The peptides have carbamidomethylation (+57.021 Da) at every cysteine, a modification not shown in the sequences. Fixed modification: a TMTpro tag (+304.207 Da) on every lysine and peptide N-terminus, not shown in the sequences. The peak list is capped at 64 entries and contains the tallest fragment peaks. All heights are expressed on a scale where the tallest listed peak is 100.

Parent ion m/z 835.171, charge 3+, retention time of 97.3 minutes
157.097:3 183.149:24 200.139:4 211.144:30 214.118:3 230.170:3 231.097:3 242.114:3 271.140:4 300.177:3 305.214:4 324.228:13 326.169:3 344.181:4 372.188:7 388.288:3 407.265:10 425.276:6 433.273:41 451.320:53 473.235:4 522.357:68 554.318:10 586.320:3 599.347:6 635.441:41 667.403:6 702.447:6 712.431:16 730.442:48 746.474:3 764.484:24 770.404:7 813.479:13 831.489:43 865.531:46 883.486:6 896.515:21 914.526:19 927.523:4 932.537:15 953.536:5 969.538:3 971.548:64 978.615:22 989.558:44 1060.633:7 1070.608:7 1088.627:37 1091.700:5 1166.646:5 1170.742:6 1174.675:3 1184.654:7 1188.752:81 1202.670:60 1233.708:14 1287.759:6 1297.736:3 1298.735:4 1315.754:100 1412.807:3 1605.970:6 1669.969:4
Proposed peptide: QPSITTGVNIPIITELAK, 0.99
Modifications: only the fixed ones | Molecular formula: C101[13C]14H197N23[15N]4O33 | Theoretical neutral mass: 2502.4918 Da | Protein match: Calcium-activated potassium channel subunit alpha-1 (Kcnma1, Q62976) | Order not shown by the fragments: P2-I4
Ion assignments:
451.320  y1+
522.357  y2+
635.441  y3+
764.484  y4+
865.531  y5+
978.615  y6+
1091.700  y7+
1188.752  y8+
433.273  b1+
730.442  b4+
831.489  b5+
932.537  b6+
989.558  b7+
1088.627  b8+
1202.670  b9+
1315.754  b10+
1412.807  b11+
746.474  y4-H2O+
1170.742  y8-H2O+
599.347  b3-H2O+
712.431  b4-H2O+
813.479  b5-H2O+
914.526  b6-H2O+
971.548  b7-H2O+
1070.608  b8-H2O+
1184.654  b9-H2O+
1297.736  b10-H2O+
1298.735  b10-NH3+
702.447  a4+
1060.633  a8+
1174.675  a9+
1287.759  a10+
157.097  int GV
183.149  int IP-CO
211.144  int IP
214.118  int VN
231.097  int TE
271.140  int GVN
324.228  int IPI
326.169  int ITE-H2O
344.181  int ITE
372.188  int TGVN
425.276  int PIIT
554.318  int PIITE
667.403  int PIITEL
305.214  tag ion

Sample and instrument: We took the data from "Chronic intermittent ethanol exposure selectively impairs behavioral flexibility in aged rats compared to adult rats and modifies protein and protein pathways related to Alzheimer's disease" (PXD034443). The sample derives from Rattus norvegicus. The sample: material: hippocampus; time: aged (70 weeks old at start); tmt mix: ethanol gavage and water gavage rats; fraction: 13. The peptides come from proteins digested with trypsin. Run on Q Exactive HF.